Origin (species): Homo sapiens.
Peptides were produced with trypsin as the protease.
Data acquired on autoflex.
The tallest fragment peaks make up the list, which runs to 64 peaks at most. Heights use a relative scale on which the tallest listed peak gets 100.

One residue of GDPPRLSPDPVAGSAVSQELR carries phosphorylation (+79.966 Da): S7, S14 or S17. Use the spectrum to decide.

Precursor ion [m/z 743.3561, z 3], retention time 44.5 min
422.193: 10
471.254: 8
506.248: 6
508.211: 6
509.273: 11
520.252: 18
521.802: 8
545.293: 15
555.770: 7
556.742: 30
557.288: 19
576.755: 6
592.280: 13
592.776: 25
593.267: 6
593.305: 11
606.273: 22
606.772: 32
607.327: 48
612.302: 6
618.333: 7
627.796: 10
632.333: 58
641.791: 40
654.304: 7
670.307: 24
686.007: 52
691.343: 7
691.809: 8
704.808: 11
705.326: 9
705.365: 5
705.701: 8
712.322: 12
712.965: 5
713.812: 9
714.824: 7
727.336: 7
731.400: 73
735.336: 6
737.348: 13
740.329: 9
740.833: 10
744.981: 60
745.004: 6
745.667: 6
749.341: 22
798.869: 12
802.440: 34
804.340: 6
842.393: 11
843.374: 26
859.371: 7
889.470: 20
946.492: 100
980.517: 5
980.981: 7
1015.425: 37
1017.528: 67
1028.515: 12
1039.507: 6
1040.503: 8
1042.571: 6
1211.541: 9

The assignment to S7 agrees with y12²⁺ at 607.327, y9 at 946.492 and y10 at 1017.528, while the assignment to S14 does not. Placement on S7 fits y6 at 731.400, y9 at 946.492 and y10 at 1017.528; placement on S17 does not. It is on S7, making the peptide GDPPRLS[Phospho]PDPVAGSAVSQELR.

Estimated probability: 0.99
Annotation:
b9²⁺ 508.211
y10²⁺ 509.273
y4 545.293
b10²⁺ 556.742
b11-H3PO4²⁺ 557.288
b11²⁺ 606.273
b11²⁺ M+1 606.772
y12²⁺ 607.327
b6-H2O 618.333
y5 632.333
b12²⁺ 641.791
b13²⁺ 670.307
y19³⁺ 686.007
b14-H2O²⁺ 704.808
b7-H3PO4 705.365
b14²⁺ 713.812
y6 731.400
p-H2O³⁺ 737.348
b15-H2O²⁺ 740.329
b15-NH3²⁺ 740.833
b15²⁺ 749.341
b16²⁺ 798.869
y7 802.440
b17²⁺ 842.393
y8 889.470
y9 946.492
b9 1015.425
y10 1017.528
y19²⁺ 1028.515
b11 1211.541